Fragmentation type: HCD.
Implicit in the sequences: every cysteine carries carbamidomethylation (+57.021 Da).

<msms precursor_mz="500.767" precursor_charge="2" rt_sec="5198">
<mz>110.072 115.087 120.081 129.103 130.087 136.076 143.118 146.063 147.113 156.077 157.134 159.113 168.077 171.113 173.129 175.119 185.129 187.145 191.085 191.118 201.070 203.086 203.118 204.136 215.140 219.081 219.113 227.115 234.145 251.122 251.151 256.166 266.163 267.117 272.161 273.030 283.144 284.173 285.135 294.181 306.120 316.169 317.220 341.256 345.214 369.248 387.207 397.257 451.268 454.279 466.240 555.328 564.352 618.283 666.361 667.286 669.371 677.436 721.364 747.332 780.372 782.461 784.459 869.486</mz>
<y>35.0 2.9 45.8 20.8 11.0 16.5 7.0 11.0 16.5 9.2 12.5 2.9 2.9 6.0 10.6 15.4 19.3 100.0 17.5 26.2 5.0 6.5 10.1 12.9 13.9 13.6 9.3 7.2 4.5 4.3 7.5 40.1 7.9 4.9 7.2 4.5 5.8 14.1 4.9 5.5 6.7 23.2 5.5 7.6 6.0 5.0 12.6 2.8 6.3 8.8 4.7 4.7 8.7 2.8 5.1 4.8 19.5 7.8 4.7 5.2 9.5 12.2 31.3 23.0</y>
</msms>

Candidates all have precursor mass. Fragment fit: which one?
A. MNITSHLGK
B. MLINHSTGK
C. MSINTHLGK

C
The b and y ions that match come to 5 for A, 3 for B and 9 for C.

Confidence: near certain, 99%
Ion assignments: 147.11 is y1, 204.14 is y2, 317.22 is y3, 454.28 is y4, 555.33 is y5, 669.37 is y6, 782.46 is y7, 869.49 is y8, 219.08 is b2, 129.10 is y1-H2O, 130.09 is y1-NH3, 201.07 is b2-H2O, 667.29 is b6-NH3, 780.37 is b7-NH3, 191.09 is a2, 466.24 is internal INTH, 110.07 is immonium H